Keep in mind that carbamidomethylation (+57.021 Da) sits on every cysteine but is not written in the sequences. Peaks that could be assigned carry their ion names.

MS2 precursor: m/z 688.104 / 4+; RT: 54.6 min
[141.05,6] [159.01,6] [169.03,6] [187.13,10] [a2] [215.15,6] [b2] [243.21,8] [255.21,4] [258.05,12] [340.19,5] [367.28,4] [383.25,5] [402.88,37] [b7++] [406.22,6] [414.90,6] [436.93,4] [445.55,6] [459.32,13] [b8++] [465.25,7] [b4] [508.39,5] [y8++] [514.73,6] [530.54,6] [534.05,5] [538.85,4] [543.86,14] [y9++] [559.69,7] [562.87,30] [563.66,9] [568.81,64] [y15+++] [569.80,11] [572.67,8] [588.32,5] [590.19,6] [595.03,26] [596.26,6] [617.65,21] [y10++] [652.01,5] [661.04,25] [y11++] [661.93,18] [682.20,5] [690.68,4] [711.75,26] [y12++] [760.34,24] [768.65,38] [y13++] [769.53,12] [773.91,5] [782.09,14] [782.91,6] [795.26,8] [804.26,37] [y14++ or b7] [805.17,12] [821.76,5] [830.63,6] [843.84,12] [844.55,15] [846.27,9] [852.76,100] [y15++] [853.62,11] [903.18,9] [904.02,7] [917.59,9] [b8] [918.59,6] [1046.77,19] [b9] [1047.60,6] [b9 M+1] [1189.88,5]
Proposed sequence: TLIHPNQLEPANTSFAPTEEEVRR (99%)
Modified residues: none
Calculated mass: 2748.3831 Da
Intensity explained: 52%
Backbone bonds with an ion: 11 of 23
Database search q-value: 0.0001
From protein: CoA ester lyase (BK022_19255, A0A1S1P2F1)
Species: Methylorubrum extorquens
Neutral mass: 2748.387 Da
Residues whose order the peaks leave open: T1-L2, I3-H4, P5-Q7, P10-A11, P17-R24

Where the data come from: Biological source: Methylorubrum extorquens PA1. Sample conditions: strain: PA1; material: bacterial cells. Proteins were digested with trypsin. Spectra from Orbitrap Fusion, fragmentation method HCD. MS2 resolution: low (0.5 m/z tolerance).